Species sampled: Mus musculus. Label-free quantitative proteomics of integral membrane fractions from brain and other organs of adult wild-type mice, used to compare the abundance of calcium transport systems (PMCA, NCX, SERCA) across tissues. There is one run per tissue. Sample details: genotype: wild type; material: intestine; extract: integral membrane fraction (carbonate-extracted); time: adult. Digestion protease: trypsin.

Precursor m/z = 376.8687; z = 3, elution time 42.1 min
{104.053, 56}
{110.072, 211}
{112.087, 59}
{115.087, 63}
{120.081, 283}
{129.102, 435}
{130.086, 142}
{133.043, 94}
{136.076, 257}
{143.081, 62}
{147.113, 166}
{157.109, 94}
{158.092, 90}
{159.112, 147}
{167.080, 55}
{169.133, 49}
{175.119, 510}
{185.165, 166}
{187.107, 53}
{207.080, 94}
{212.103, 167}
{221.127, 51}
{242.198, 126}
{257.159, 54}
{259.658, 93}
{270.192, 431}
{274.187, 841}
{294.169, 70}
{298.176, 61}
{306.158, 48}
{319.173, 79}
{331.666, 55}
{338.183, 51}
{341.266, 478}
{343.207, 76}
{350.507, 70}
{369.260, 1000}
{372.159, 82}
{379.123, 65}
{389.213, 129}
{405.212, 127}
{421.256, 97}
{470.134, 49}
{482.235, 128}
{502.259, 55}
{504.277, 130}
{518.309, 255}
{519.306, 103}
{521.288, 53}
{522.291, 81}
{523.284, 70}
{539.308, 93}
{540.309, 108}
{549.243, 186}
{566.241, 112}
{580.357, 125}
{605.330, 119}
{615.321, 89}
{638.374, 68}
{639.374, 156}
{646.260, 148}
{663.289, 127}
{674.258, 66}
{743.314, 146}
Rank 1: RLVPNC[Carbamidomethyl]DVR 99%
PTMs: carbamidomethylation on C6
Calculated monoisotopic mass: 1127.5870 Da
Bond coverage: 7 of 8
Source protein: Hexokinase HKDC1 (Hkdc1, Q91W97)
Organism: Mus musculus
Measured neutral mass: 1127.584 Da
Annotated peaks: 112.09 imm R-NH3, 133.04 imm C(cam), 157.11 y1-H2O, 158.09 y1-NH3, 175.12 y1, 212.10 int PN, 242.20 a2, 257.16 y2-NH3, 270.19 b2, 274.19 y2, 341.27 a3, 369.26 b3, 372.16 y6-NH3 2+, 389.21 y3, 549.24 y4, 580.36 b5, 646.26 y5-NH3, 663.29 y5, 743.31 y6-NH3